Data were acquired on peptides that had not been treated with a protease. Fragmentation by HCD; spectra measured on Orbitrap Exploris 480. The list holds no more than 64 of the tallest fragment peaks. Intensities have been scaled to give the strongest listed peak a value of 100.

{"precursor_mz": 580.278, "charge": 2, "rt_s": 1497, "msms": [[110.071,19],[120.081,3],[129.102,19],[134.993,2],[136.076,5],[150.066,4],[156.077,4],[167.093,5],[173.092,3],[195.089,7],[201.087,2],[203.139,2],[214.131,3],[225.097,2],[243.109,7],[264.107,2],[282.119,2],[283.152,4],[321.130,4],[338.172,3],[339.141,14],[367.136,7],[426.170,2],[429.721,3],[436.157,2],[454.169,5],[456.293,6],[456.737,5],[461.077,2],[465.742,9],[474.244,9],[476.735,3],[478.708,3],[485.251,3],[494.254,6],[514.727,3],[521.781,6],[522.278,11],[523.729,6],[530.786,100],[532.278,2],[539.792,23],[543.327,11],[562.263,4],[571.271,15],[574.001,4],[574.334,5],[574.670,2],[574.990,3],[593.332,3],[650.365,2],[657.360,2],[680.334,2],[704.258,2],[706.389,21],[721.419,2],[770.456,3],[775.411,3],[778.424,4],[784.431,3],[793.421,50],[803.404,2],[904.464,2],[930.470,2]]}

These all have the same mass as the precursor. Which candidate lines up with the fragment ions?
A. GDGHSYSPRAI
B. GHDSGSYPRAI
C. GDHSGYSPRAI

Answer: A, GDGHSYSPRAI. b and y ions matched in the spectrum: 12 for A, 7 for B and 8 for C.

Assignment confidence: 0.99
Peak assignments:
110.071 imm. H
136.076 imm. Y
203.139 y2
264.107 int(GHS-18)
282.119 int(GHS)
339.141 a4
367.136 b4
426.170 a5
436.157 b5-18
454.169 b5
456.293 y4
456.737 y8-18^2
465.742 y8^2
485.251 y9-18^2
494.254 y9^2
514.727 b10^2
543.327 y5
571.271 precursor-18^2
704.258 b7
706.389 y6
775.411 y7-18
793.421 y7
930.470 y8